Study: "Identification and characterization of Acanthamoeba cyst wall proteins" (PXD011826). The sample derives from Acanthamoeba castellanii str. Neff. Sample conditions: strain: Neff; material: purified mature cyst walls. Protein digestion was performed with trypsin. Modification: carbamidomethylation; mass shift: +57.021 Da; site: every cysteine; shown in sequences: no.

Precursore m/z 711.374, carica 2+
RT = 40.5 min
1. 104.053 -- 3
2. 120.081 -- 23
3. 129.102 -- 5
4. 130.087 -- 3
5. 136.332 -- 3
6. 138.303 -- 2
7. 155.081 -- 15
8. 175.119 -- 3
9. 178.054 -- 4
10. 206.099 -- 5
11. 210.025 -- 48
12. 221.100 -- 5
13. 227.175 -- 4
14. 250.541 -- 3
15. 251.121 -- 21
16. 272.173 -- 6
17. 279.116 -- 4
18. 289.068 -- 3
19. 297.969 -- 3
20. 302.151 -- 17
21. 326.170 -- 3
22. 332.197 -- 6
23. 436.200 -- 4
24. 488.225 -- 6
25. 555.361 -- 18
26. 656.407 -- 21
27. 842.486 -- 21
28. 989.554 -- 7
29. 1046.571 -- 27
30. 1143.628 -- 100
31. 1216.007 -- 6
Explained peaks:
immonium M: 104.053
immonium F: 120.081
internal PG: 155.081
y1: 175.119
internal LI: 227.175
a2: 251.121
y2: 272.173
b2: 279.116
internal FPG: 302.151
internal PGFW: 488.225
y5: 555.361
y6: 656.407
y7: 842.486
y8: 989.554
y9: 1046.571
y10: 1143.628
Best candidate: MFPGFWTGLIPR
Certainty: confident, 99%
Chemical formula: C70H100N16O14S | Calculated mass: 1420.7326 Da | Intensity explained: 74% | Cleavages seen: 8 of 11 | Species: Acanthamoeba castellanii | Precursor neutral mass: 1420.733 Da | Residues the ladder does not order: M1-F2, G8-I10